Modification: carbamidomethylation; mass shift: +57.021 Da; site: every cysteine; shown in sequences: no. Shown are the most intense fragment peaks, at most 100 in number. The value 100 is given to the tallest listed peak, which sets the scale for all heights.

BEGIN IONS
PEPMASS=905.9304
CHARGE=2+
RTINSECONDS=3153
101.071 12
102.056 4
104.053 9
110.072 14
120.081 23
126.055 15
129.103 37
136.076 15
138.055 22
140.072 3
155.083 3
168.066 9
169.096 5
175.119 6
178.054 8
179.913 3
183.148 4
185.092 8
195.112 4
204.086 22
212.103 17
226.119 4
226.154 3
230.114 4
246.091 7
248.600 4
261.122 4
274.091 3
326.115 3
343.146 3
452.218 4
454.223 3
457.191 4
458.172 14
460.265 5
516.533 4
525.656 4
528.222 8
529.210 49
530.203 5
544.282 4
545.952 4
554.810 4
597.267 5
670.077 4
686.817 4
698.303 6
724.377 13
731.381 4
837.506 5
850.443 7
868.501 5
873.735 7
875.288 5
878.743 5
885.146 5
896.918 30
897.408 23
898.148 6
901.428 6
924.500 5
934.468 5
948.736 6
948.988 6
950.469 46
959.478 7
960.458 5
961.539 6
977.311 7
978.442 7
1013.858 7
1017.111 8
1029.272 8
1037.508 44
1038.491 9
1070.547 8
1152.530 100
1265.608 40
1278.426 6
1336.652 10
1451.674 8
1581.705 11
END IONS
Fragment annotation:
175.119 y1+
460.265 y3+
724.377 y5+
950.469 y7+
1037.508 y8+
1152.530 y9+
1265.608 y10+
1336.652 y11+
230.114 b2+
544.282 y4-NH3+
212.103 b2-H2O+
343.146 b3-H2O+
458.172 b4-NH3+
528.222 b5-H2O+
529.210 b5-NH3+
101.071 a1+
896.918 p-H2O++
897.408 p-NH3++
185.092 int(SP)
246.091 int(MN)
102.056 immonium E
104.053 immonium M
136.076 immonium Y
Peptide matches:
* QTMNAIDSPEYTWVR [0.90]
PTMs: none; Monoisotopic mass: 1809.8356 Da; Intensity explained: 53%; From protein: Gastrokine-2 (Gkn2, Q9CQS6); Location: 105-119; Organism: Mus musculus

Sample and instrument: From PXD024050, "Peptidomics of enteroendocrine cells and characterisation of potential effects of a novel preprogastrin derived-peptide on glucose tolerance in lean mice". Species sampled: Mus musculus. Peptidomics of mouse enteroendocrine cells (FACS-purified NeuroD1/YFP-positive cells), gastrointestinal tissue and primary intestinal culture supernatants to identify novel gut-derived peptides. Designs include regional comparison along the gut, basal versus forskolin/IBMX/glucose-stimulated secretion, and lean versus high fat diet-fed mice. Selected candidate peptides were then tested in vivo for effects on glucose tolerance. Digestion protocol: none (no protease). The instrument in this experiment was Q Exactive.